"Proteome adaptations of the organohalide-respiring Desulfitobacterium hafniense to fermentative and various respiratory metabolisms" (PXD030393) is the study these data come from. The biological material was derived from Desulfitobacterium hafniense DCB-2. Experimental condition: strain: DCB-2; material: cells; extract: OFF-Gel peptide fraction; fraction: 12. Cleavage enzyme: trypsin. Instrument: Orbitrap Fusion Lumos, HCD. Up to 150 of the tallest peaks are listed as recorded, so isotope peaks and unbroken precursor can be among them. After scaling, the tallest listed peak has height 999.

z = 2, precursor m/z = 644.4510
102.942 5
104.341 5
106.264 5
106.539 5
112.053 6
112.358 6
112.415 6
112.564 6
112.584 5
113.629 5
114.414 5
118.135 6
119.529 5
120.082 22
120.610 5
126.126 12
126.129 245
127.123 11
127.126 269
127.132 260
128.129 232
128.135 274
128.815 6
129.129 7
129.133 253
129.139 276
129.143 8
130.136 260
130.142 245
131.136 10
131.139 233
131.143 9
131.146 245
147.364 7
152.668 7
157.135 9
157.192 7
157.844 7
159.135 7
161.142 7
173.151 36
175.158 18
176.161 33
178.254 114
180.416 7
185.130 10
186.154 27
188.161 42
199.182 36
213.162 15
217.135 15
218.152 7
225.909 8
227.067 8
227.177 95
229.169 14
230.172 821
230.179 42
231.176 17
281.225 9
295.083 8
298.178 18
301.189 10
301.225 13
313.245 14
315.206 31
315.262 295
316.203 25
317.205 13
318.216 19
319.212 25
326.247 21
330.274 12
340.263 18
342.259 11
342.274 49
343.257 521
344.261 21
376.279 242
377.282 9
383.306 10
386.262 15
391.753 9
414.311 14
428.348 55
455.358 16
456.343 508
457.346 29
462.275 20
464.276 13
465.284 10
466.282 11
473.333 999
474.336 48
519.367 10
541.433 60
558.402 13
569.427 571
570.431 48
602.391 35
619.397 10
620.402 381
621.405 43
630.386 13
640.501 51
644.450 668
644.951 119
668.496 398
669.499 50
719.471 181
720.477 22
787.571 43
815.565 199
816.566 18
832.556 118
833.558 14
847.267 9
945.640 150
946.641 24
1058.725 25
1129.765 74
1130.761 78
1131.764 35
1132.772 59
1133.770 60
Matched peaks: 120.082 is Imm-F, 126.126 is reporter, 126.129 is reporter, 127.123 is reporter, 127.126 is reporter, 127.132 is reporter, 128.129 is reporter, 128.135 is reporter, 129.129 is reporter, 129.133 is reporter, 129.139 is reporter, 129.143 is reporter, 130.136 is reporter, 130.142 is reporter, 131.136 is reporter, 131.139 is reporter, 131.143 is reporter, 131.146 is reporter, 199.182 is int. LL-CO, 213.162 is int. LV, 227.177 is int. LL, 230.172 is intact tag, 231.176 is intact tag M+1, 315.262 is a1, 326.247 is int. LLV, 343.257 is b1, 344.261 is b1 M+1, 376.279 is y1, 377.282 is y1 M+1, 428.348 is a2, 456.343 is b2, 457.346 is b2 M+1, 473.333 is y2, 474.336 is y2 M+1, 541.433 is a3, 569.427 is b3, 570.431 is b3 M+1, 602.391 is y3-H2O, 620.402 is y3, 621.405 is y3 M+1, 640.501 is a4, 644.450 is prec++, 644.951 is prec++ M+1, 668.496 is b4, 669.499 is b4 M+1, 719.471 is y4, 720.477 is y4 M+1, 787.571 is a5, 815.565 is b5, 816.566 is b5 M+1, 832.556 is y5, 833.558 is y5 M+1, 945.640 is y6, 946.641 is y6 M+1
Plausible peptides:
1. [TMT6plex]-ILLVFPK[TMT6plex] [99%]
Modifications: a TMT 6/10/11-plex tag on the N-terminus and a TMT 6/10/11-plex tag on K7
Molecular formula: C59[13C]8H112N10[15N]2O12
Calculated monoisotopic mass: 1286.8732 Da
Error: +11.1 ppm
Matched intensity: 88%
Bond coverage: 6 of 6
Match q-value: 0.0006
Organism: Desulfitobacterium hafniense
Neutral mass: 1286.887 Da